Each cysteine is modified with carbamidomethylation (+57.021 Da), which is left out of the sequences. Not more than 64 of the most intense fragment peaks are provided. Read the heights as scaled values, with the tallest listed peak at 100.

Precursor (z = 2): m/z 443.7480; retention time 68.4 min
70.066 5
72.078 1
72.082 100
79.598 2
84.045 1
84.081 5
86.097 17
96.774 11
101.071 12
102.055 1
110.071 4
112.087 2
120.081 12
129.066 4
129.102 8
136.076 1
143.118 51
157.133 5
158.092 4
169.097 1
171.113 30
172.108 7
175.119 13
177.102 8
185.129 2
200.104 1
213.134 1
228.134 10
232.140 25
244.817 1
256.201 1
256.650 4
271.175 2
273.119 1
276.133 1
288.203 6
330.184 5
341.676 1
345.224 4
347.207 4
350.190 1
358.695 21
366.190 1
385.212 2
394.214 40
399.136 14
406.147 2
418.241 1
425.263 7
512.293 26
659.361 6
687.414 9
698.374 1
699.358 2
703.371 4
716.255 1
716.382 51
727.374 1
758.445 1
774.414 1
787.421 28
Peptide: VAGFSHLR
Probability correct: 99%
Chemical formula: C40H63N13O10
Precursor error: -0.7 ppm
Matched intensity: 77%
Backbone bonds with an ion: 7 of 7
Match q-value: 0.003
Fragment assignments:
72.082 imm V
86.097 imm L/I
101.071 internal-AG-CO
110.071 imm H
112.087 imm R-NH3
120.081 imm F
129.066 internal-AG
143.118 a2
158.092 y1-NH3
171.113 b2
175.119 y1
228.134 b3
256.650 y4²⁺
271.175 y2-NH3
276.133 internal-AGF
288.203 y2
330.184 y5²⁺
358.695 y6²⁺
385.212 y7-H2O²⁺
394.214 y7²⁺
425.263 y3
512.293 y4
659.361 y5
698.374 y6-H2O
699.358 y6-NH3
716.382 y6
787.421 y7

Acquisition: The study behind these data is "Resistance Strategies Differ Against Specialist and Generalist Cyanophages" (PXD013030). The digesting enzyme was trypsin. MS2 spectra: HCD, acquired on Q Exactive.